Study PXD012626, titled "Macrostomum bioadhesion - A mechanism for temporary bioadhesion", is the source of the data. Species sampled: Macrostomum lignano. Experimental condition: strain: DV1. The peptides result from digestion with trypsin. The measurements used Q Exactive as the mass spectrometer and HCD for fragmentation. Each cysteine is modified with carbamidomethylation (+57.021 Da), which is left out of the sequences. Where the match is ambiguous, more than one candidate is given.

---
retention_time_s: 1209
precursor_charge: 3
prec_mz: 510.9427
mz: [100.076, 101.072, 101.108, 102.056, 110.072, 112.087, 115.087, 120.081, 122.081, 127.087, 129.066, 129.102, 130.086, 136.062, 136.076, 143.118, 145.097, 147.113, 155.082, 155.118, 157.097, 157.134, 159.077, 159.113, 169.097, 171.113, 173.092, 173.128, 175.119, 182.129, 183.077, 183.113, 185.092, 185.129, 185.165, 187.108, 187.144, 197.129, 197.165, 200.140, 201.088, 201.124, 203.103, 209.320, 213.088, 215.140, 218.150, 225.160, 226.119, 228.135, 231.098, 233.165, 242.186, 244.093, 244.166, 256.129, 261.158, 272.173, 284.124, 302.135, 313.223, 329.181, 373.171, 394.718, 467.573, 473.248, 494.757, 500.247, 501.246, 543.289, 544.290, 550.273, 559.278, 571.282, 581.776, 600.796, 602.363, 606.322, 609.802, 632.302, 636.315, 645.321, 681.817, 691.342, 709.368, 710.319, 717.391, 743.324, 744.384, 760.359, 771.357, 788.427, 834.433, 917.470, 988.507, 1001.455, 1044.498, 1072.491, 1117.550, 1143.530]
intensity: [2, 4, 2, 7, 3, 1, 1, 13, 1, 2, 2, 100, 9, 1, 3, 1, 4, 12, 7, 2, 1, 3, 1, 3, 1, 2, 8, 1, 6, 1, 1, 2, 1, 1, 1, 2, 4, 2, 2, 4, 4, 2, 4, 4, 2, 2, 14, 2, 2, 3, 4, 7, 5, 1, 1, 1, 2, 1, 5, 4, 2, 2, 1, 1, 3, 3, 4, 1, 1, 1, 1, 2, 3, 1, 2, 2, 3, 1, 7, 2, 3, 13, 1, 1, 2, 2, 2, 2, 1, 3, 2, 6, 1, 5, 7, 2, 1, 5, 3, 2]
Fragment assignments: y1 147.113, y2 218.150, y5 602.363, y6 717.391, y7 788.427, y7++ 394.718, y8 917.470, y9 988.507, y9++ 494.757, y10 1117.550, y10++ 559.278, y11++ 609.802, y12++ 645.321, y13++ 709.368, y13+++ 473.248, b2 242.186, b3 313.223, b10++ 543.289, y1-H2O 129.102, y1-NH3 130.086, y2-H2O 200.140, y2-NH3 201.124, y3-H2O 329.181, y10-H2O++ 550.273, y11-H2O++ 600.796, y12-H2O++ 636.315, b2-NH3 225.160, ATE-H2O internal 284.124, ATE internal 302.135, ATEA internal 373.171, DRVE internal 500.247, imm K 101.108, imm E 102.056, imm R-NH3 112.087
Plausible peptides:
  LKATEAEADRVEAK (0.99)
Modifications: none
Calculated mass: 1529.8049 Da
Precursor error: +0.9 ppm
Matched intensity: 60%
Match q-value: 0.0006
Residues whose order the peaks leave open: V11-E12